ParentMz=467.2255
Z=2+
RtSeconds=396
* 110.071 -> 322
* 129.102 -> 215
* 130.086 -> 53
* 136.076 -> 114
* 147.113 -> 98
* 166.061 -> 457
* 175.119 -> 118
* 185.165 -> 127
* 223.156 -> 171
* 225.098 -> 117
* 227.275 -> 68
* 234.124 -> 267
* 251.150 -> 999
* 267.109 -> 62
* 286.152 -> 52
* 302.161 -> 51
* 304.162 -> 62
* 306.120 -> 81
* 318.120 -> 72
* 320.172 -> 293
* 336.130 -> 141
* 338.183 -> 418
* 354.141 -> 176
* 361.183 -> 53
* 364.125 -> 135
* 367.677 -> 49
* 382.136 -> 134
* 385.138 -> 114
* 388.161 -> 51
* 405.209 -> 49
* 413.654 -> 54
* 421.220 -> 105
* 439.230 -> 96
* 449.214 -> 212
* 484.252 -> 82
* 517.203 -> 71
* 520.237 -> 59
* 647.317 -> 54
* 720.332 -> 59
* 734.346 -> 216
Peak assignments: {"y1": 147.113, "y4": 484.252, "y5": 647.317, "y6": 734.346, "y6++": 367.677, "y1-H2O": 129.102, "y1-NH3": 130.086, "imm H": 110.071, "imm Y": 136.076}
Leading candidate: [Carbamyl]-GVSYHEAK
ID confidence: 0.65
Neutral mass: 932.436 Da

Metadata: Digestion: trypsin. Dissociation method: HCD.